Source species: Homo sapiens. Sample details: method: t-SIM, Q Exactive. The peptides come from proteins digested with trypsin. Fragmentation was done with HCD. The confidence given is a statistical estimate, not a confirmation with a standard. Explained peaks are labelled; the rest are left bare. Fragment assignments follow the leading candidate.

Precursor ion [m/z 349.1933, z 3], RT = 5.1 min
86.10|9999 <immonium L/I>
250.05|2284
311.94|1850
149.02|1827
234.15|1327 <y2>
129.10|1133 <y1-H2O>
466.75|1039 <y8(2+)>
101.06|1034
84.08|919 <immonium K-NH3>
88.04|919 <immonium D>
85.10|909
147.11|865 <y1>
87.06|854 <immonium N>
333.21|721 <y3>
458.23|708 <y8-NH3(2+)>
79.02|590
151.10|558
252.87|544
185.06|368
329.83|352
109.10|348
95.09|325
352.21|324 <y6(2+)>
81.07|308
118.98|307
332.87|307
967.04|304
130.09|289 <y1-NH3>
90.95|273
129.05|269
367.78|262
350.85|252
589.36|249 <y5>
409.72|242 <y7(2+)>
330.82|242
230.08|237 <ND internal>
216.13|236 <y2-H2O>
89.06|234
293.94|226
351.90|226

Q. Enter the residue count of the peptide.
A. 9 residues in total.

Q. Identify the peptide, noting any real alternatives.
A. INDNQKVSK - 99%